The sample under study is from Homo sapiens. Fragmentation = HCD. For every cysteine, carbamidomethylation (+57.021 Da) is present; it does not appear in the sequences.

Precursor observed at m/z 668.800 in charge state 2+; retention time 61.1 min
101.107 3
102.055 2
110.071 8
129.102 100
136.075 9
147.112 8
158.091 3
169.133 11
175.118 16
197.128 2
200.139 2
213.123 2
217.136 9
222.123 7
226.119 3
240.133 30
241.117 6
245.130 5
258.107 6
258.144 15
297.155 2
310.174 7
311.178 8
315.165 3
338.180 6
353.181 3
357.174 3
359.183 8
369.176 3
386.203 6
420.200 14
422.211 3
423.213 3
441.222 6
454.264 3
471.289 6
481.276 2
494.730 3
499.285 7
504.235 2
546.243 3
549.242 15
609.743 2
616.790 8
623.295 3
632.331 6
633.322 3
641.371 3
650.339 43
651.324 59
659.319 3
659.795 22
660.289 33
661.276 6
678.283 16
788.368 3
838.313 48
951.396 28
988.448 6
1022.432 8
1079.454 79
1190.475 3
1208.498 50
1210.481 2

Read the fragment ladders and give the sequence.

The precursor m/z of 668.800 at charge 2+ translates to a neutral mass of 1335.585 Da.

y series | from C-terminus | start H2O + H+ (19.018):
y1 175.118: +156.100 = R
y3 420.200: +245.082 = a gap that could be M + N
y4 549.242: +129.042 = E
y5 678.283: +129.041 = E
y6 838.313: +160.030 = C(+57.02)
y7 951.396: +113.083 = L/I
y8 1022.432: +71.036 = A
y9 1079.454: +57.022 = G
y10 1208.498: +129.044 = E
Difference between MH+ and the last y ion: 128.09 = K

The b ladder begins at 1.007 (a proton) and is read from the N-terminus:
b2 258.144: +257.137 = a gap that could be E + K, or R + T
b3 315.165: +57.021 = G
b4 386.203: +71.038 = A
b5 499.285: +113.082 = L/I
b6 659.319: +160.034 = C(+57.02)

Putting the steps together: KEGALCEE<gap 245.082>R. This is not a full sequence. Any L could be I.

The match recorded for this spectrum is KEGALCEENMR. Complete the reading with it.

NM accounts for the 245.082 gap (calc. 245.083).
Whole peptide: calculated 1335.591 Da, measured 1335.585.

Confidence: 0.99
What each peak is:
a1+: 101.11
imm E: 102.06
y1-NH3+: 158.09
y1+: 175.12
b2-H2O+: 240.13
b2-NH3+: 241.12
int EGA: 258.11
b2+: 258.14
b3-H2O+: 297.16
b3+: 315.17
b4-NH3+: 369.18
b4+: 386.20
y3+: 420.20
a5+: 471.29
b5-H2O+: 481.28
b5+: 499.29
y4+: 549.24
b6+: 659.32
parent-H2O++: 659.80
parent-NH3++: 660.29
y5+: 678.28
y6+: 838.31
y7+: 951.40
y8+: 1022.43
y9+: 1079.45
y10-H2O+: 1190.48
y10+: 1208.50